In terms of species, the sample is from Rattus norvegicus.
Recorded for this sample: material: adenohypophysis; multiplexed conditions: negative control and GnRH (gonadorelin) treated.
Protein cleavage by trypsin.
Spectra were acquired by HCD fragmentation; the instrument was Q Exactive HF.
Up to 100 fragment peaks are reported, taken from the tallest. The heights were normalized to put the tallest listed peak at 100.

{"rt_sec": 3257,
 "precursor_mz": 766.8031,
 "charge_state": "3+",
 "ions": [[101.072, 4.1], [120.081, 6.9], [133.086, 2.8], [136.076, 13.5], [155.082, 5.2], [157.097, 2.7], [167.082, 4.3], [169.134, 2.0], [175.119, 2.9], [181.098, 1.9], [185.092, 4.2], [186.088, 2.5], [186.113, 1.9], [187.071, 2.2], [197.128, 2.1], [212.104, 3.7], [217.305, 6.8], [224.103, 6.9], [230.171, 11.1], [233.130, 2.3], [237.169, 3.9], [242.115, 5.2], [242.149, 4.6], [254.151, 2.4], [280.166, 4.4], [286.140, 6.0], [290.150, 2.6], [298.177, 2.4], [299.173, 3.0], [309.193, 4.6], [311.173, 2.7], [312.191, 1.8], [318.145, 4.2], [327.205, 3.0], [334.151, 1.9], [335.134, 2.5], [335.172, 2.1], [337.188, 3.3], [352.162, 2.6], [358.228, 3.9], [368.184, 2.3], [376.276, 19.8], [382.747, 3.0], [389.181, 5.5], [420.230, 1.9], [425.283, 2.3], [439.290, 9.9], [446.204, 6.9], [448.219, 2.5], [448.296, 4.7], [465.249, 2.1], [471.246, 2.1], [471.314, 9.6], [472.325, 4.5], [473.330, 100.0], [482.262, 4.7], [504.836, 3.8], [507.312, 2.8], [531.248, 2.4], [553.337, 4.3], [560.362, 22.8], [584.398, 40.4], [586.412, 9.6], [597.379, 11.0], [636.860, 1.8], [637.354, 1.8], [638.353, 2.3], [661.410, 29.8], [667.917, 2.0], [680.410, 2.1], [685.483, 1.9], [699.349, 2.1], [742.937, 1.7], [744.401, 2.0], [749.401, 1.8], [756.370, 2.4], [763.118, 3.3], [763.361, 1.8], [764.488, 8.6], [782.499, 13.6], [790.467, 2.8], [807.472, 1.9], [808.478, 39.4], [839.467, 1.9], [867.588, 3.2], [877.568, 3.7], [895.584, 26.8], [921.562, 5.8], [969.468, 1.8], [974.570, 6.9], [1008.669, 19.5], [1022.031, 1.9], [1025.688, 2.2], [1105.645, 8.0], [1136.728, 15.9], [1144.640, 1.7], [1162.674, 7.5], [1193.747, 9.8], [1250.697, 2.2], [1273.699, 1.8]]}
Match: (+229.16)-QLLPTLLQGPSIFTSPK(+229.16)
Estimated confidence: confident
Other contenders: none found
PTMs: a TMT 6/10/11-plex tag on the N-terminus and a TMT 6/10/11-plex tag on K17 | Calculated monoisotopic mass: 2297.3764 Da | Precursor mass error: +4.8 ppm | Cleavages seen: 14 of 16 | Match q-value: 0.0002 | Protein match: RNA helicase (Mov10, A6K3P8) | Location: 303-319 | Taxon: Rattus norvegicus | Order not shown by the fragments: P4-T5, P10-S11
Explained peaks:
101.072 Imm-Q
120.081 Imm-F
155.082 int. GP
157.097 int. PS-CO
167.082 int. PS-H2O
185.092 int. PS
186.088 int. QG
224.103 int. GPS-H2O
230.171 intact tag
237.169 y(2)²⁺
242.115 int. GPS
242.149 int. LQ
280.166 int. PSI-H2O
286.140 int. TSP
298.177 int. PSI
299.173 int. LQG
312.191 int. LPT
358.228 b(1)
376.276 y(1)
471.314 b(2)
473.330 y(2)
553.337 int. PTLLQ
560.362 y(3)
584.398 b(3)
636.860 y(10)-H2O²⁺
637.354 y(10)-NH3²⁺
661.410 y(4)
764.488 b(5)-H2O
782.499 b(5)
790.467 y(5)-H2O
808.478 y(5)
867.588 a(6)
877.568 b(6)-H2O
895.584 b(6)
921.562 y(6)
1008.669 b(7)
1105.645 y(8)
1136.728 b(8)
1162.674 y(9)
1193.747 b(9)
1273.699 y(10)-NH3